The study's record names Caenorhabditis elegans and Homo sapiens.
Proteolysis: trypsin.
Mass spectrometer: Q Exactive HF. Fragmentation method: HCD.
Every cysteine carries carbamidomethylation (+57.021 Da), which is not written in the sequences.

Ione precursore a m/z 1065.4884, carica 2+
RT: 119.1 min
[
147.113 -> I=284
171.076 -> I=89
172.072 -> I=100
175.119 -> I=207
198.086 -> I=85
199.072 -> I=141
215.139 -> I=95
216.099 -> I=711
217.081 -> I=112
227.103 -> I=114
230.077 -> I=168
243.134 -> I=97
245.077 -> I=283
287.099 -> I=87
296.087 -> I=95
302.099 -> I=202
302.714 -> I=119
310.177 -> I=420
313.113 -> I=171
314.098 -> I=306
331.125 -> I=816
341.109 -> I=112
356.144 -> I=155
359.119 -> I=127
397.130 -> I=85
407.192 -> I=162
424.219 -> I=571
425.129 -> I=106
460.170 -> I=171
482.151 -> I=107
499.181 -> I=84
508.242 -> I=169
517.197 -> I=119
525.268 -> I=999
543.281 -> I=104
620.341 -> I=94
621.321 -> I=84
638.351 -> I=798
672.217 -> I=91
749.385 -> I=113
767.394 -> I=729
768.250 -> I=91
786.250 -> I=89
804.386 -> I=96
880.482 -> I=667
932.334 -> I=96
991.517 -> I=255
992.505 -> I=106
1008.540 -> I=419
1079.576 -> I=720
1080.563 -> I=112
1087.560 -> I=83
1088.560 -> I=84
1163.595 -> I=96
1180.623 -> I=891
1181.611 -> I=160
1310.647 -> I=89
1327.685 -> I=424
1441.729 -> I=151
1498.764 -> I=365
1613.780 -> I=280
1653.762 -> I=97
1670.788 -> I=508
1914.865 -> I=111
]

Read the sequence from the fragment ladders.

The uncharged mass of the precursor at m/z 1065.4884 (2+) is 2128.962 Da.

The y series goes from the C-terminus, and its starting value is water plus a proton (19.018):
y1 147.113: +128.095 = K
y2 310.177: +163.064 = Y
y3 424.219: +114.042 = N
y4 525.268: +101.049 = T
y5 638.351: +113.083 = L/I
y6 767.394: +129.043 = E
y7 880.482: +113.088 = L/I
y8 1008.540: +128.058 = Q
y9 1079.576: +71.036 = A
y10 1180.623: +101.047 = T
y11 1327.685: +147.062 = F
y12 1441.729: +114.044 = N
y13 1498.764: +57.035 = G
y14 1613.780: +115.016 = perhaps D
y15 1670.788: +57.008 = G
y17 1914.865: +244.077 = perhaps D + E, or M(+15.99) + P (order unknown)
From the last y ion up to MH+: 215.10 = perhaps N + T, or Q + S (order unknown)

b ions in order from the N-terminus, measured from a proton (1.007):
b2 216.099: +215.092 = perhaps N + T, or Q + S (order unknown)
b3 331.125: +115.026 = D
b4 460.170: +129.045 = E
b5 517.197: +57.027 = G

Sequence with mass gaps: <gap 215.092>DEG<gap 115.016>GNFTAQLELTNYK. Any L could be I.

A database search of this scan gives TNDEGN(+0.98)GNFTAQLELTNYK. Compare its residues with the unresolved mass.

TN accounts for the 215.092 gap (calc. 215.091).
N(+0.98) accounts for the 115.016 gap (calc. 115.027).
Peptide mass: 2128.955 Da (calculated).

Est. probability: 99%
Peak assignments:
- 147.113: y(1)
- 310.177: y(2)
- 424.219: y(3)
- 525.268: y(4)
- 638.351: y(5)
- 767.394: y(6)
- 880.482: y(7)
- 1008.540: y(8)
- 1079.576: y(9)
- 1180.623: y(10)
- 1327.685: y(11)
- 1441.729: y(12)
- 1498.764: y(13)
- 1613.780: y(14)
- 1670.788: y(15)
- 1914.865: y(17)
- 216.099: b(2)
- 331.125: b(3)
- 460.170: b(4)
- 517.197: b(5)
- 407.192: y(3)-NH3
- 508.242: y(4)-NH3
- 620.341: y(5)-H2O
- 621.321: y(5)-NH3
- 749.385: y(6)-H2O
- 991.517: y(8)-NH3
- 1163.595: y(10)-NH3
- 1310.647: y(11)-NH3
- 1653.762: y(15)-NH3
- 198.086: b(2)-H2O
- 199.072: b(2)-NH3
- 313.113: b(3)-H2O
- 314.098: b(3)-NH3
- 499.181: b(5)-H2O
- 672.217: b(7)-NH3
- 786.250: b(8)-NH3
- 932.334: b(9)-H2O
- 172.072: internal GN
- 215.139: internal LT
- 217.081: internal DE-CO
- 230.077: internal ND
- 243.134: internal LE
- 245.077: internal DE
- 287.099: internal N(+0.98)GN
- 302.099: internal DEG
- 341.109: internal NDE-H2O
- 359.119: internal NDE